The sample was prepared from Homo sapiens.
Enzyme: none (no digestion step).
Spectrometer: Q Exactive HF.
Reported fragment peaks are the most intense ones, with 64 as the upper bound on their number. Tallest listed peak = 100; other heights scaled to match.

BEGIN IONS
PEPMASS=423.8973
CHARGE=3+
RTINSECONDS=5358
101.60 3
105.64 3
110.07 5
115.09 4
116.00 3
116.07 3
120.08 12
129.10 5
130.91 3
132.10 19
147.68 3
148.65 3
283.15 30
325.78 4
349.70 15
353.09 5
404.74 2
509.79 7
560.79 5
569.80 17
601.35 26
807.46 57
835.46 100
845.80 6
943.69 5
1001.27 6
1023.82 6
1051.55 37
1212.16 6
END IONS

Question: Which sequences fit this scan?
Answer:
1) SPRIFPHLCSL, 99%

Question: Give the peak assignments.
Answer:
y1	132.10
b5	601.35
b6(2+)	349.70
b7	835.46
b9	1051.55
b10(2+)	569.80
b10-H2O(2+)	560.79
a7	807.46
immonium H	110.07
immonium F	120.08

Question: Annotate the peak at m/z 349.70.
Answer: Peak m/z 349.70 -> b6(2+): the first 6 residues (SPRIFP), charge 2+.

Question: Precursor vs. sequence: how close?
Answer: The m/z should be 423.8973 in theory, so the error is +0.1 ppm.

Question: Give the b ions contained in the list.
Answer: b5, b6, b7, b9 and b10.